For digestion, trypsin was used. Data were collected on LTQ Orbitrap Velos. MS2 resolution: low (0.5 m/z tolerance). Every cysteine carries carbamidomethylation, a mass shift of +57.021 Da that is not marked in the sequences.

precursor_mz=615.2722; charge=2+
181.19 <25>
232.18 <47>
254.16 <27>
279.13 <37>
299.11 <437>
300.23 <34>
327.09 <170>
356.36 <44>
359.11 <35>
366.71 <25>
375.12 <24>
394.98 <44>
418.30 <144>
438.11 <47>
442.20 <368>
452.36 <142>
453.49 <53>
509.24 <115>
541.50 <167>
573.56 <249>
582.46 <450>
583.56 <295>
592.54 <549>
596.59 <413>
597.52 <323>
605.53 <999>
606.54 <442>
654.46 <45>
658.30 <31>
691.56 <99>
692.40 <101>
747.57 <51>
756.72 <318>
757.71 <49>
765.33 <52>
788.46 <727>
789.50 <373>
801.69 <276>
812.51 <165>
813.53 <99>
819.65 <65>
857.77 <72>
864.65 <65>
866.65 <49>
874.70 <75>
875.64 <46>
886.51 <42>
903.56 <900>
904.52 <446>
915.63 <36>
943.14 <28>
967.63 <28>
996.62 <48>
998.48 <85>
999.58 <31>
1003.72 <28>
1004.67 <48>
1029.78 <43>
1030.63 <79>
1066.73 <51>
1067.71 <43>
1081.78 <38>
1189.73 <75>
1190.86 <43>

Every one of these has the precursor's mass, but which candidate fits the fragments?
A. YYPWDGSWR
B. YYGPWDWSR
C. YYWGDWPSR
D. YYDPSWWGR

D (YYDPSWWGR). Matched b and y ions per candidate: 4 for A, 5 for B, 5 for C and 12 for D.

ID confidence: almost certain
Assigned peaks: [(232.18, "y(2)"), (418.30, "y(3)"), (691.56, "y(5)"), (788.46, "y(6)"), (394.98, "y(6)(2+)"), (903.56, "y(7)"), (452.36, "y(7)(2+)"), (1066.73, "y(8)"), (327.09, "b(2)"), (442.20, "b(3)"), (812.51, "b(6)"), (998.48, "b(7)"), (886.51, "y(7)-NH3"), (299.11, "a(2)"), (789.50, "y(6) 13C"), (813.53, "b(6) 13C"), (904.52, "y(7) 13C"), (999.58, "b(7) 13C"), (1067.71, "y(8) 13C")]